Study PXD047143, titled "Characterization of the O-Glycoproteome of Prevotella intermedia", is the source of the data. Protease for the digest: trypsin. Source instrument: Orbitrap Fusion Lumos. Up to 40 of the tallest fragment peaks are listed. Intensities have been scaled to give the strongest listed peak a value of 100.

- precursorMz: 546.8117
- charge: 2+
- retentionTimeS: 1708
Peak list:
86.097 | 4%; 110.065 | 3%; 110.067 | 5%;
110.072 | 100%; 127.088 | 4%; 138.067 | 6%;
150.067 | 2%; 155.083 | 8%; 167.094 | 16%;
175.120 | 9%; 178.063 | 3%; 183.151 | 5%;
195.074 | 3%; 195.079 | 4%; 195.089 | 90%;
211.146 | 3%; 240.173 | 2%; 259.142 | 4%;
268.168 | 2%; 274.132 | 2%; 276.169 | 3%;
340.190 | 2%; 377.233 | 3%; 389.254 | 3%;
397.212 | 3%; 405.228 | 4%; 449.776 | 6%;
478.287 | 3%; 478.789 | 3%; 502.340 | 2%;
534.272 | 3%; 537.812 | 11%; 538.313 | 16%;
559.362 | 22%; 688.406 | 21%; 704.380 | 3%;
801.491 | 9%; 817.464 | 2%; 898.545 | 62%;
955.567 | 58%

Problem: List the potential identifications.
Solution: HGPIEGLITR (confident)

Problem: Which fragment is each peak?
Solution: Imm-L/I = 86.097; Imm-H = 110.072; int. GP-28 = 127.088; int. GP = 155.083; a2 = 167.094; y1 = 175.120; int. PI-28 = 183.151; b2 = 195.089; int. PI = 211.146; y2-17 = 259.142; int. GPI = 268.168; b3-18 = 274.132; y2 = 276.169; int. PIE = 340.190; a4 = 377.233; y3 = 389.254; int. GPIE = 397.212; b4 = 405.228; y8^2+ = 449.776; y9^2+ = 478.287; y9^2+ isotope = 478.789; y4 = 502.340; b5 = 534.272; prec-18^2+ = 537.812; y5 = 559.362; y6 = 688.406; b7 = 704.380; y7 = 801.491; b8 = 817.464; y8 = 898.545; y9 = 955.567

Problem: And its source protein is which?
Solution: Cytosol non-specific dipeptidase (CTM62_07765, A0A2D3L7S6), residues 134 to 143; number of other genes with the same peptide: 13.

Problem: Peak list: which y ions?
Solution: y1, y2, y3, y4, y5, y6, y7, y8 and y9.

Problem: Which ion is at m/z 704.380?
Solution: The signal at m/z 704.380 corresponds to b7, namely the first 7 residues (HGPIEGL), charge 1+.